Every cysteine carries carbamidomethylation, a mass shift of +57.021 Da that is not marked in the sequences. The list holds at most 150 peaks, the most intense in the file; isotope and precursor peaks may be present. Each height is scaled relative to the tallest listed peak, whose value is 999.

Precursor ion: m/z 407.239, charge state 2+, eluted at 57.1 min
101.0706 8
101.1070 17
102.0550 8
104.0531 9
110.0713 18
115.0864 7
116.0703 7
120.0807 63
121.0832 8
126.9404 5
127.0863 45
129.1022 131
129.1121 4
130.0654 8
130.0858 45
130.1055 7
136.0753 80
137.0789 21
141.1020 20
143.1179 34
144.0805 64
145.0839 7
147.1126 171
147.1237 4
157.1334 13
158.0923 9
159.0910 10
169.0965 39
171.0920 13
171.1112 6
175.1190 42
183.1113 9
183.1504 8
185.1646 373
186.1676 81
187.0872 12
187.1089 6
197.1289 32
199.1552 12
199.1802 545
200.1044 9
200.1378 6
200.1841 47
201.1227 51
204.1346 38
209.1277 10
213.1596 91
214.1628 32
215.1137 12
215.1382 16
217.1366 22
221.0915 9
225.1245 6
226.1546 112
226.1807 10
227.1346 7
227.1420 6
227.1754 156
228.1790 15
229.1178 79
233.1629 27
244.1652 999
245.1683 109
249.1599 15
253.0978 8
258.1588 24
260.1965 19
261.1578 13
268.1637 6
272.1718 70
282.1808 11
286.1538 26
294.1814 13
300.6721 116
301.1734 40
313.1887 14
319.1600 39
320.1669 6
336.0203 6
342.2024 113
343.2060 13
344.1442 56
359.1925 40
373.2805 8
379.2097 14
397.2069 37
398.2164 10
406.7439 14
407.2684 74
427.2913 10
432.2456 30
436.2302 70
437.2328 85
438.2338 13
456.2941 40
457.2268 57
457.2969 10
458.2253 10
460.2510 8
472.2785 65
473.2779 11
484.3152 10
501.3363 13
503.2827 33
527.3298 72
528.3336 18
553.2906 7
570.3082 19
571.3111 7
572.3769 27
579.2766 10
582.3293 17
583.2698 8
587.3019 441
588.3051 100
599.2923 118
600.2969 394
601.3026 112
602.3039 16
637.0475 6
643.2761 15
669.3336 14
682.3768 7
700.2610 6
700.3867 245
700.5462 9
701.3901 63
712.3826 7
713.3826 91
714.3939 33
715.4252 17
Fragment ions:
147.1126  y_1
244.1652  y_2
359.1925  y_3
472.2785  y_4
587.3019  y_5
700.3867  y_6
227.1754  b_2
342.2024  b_3
570.3082  b_5
129.1022  y_1-H2O
130.0858  y_1-NH3
226.1546  y_2-H2O
227.1420  y_2-NH3
682.3768  y_6-H2O
199.1802  a_2
201.1227  internal-ID-CO
229.1178  internal-ID
344.1442  internal-DID
457.2268  internal-IDID
101.1070  imm K
200.1841  a_2 isotope
228.1790  b_2 isotope
245.1683  y_2 isotope
343.2060  b_3 isotope
473.2779  y_4 isotope
571.3111  b_5 isotope
588.3051  y_5 isotope
701.3901  y_6 isotope
Putative IDs:
1. LIDIDPK	50%
2. LLDIDPK	50%
Leucine and isoleucine cannot be told apart here.
Measured neutral mass: 812.463 Da

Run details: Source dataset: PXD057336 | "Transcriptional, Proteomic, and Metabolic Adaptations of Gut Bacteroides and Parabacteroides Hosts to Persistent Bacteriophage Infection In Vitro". The digestion used trypsin. Setup: Orbitrap Exploris 480, HCD.